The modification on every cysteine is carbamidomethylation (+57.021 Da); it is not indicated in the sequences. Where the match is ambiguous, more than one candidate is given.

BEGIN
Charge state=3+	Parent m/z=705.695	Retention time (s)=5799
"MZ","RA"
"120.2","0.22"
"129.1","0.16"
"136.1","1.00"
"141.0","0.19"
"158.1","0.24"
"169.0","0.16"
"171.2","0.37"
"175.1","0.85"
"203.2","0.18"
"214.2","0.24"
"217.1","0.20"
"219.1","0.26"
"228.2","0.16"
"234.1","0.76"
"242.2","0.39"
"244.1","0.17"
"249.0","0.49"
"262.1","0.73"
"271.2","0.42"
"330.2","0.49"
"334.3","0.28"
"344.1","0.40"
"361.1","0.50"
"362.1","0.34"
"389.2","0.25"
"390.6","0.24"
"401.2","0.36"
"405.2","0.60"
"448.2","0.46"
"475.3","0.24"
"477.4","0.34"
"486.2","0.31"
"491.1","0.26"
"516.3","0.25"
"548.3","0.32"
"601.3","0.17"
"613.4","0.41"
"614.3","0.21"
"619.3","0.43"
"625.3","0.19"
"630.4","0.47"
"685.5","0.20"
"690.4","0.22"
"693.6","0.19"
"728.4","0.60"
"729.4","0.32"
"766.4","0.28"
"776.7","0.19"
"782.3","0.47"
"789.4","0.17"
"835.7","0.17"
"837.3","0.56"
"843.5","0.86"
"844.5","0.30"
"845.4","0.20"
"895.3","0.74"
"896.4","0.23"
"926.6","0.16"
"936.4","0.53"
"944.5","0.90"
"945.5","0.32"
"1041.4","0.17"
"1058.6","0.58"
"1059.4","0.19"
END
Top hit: SDNAQHELYLTDVVEILR
Confidence: 0.99
Formula: C92H147N25O32 | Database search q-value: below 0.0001 | Protein match: Bifunctional protein GlmU (glmU, A0R3C7) | Position in protein: 201-218
Assigned peaks:
m/z 136.1: Y immonium
m/z 944.5: y8
m/z 843.5: y7
m/z 175.1: y1
m/z 895.3: b8
m/z 728.4: y6
m/z 782.3: b7
m/z 448.2: b8^2
m/z 401.2: y3
m/z 729.4: y6 isotope
m/z 945.5: y8 isotope
m/z 844.5: y7 isotope
m/z 516.3: b5
m/z 158.1: y1-NH3
m/z 896.4: b8 isotope
m/z 685.5: b12-H2O^2
m/z 625.3: a6
m/z 203.2: b2
m/z 1041.4: b9-NH3

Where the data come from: The sample analysed here came from Mycolicibacterium smegmatis. Experimental condition: material: whole cells; medium: Middlebrook 7H9; time: mid-exponential phase (OD600 0.8); genotype: nagA deletion mutant. The protein sample was treated with trypsin for digestion. Instrument for these spectra: Orbitrap Fusion. Fragment masses are of low resolution, good to about 0.5 m/z.